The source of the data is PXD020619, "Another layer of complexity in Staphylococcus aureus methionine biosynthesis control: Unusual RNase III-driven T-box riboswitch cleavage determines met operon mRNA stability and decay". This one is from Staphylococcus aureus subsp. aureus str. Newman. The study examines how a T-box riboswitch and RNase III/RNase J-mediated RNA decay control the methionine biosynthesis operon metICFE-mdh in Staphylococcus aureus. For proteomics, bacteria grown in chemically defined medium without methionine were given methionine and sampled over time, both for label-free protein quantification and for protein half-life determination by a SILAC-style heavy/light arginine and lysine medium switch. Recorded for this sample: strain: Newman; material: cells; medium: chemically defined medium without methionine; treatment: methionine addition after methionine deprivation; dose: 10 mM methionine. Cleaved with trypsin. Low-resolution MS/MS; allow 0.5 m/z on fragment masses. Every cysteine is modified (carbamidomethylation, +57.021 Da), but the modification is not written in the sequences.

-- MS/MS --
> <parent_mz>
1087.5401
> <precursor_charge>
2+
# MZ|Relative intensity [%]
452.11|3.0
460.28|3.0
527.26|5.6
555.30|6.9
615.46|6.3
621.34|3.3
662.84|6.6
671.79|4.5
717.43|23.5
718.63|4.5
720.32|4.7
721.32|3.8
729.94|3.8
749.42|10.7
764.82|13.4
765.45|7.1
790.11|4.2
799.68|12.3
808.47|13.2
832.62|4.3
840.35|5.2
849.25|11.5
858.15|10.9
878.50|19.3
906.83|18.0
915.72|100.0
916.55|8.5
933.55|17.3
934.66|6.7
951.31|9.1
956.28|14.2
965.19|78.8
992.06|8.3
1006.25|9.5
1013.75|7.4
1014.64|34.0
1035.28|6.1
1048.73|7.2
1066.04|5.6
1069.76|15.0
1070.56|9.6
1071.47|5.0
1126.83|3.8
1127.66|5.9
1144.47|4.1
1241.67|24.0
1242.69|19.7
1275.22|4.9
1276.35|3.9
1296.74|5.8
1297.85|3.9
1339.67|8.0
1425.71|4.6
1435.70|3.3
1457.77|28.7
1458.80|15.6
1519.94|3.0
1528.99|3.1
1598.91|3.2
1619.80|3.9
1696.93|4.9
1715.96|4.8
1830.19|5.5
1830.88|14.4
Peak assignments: y4 (460.28), y7 (717.43), y8 (832.62), y9 (933.55), y12 (1296.74), y13 (1425.71), y15 (1619.80), b5 (555.30), b7 (749.42), b8 (878.50), b11 (1241.67), b11++ (621.34), b13 (1457.77), b14++ (764.82), b15++ (808.47), b16++ (858.15), b17++ (915.72), b18++ (965.19), b19++ (1014.64), b15-NH3 (1598.91), b16-H2O (1696.93), y9 iso1 (934.66), b11 iso1 (1242.69), y12 iso1 (1297.85), b13 iso1 (1458.80)
Possible sequences: {"RVEAVGHETFDTDASVDVVK": 0.99}
Modified residues: none
Formula: C93H148N26O34
Explained intensity: 63%
Backbone bonds with an ion: 12 of 19
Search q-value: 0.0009
From protein: Uncharacterized protein (NWMN_0347, A0A0H3K6W6)
Protein's organism: Staphylococcus aureus
Measured neutral mass: 2173.066 Da
Order not shown by the fragments: R1-V5, G6-H7, T9-D11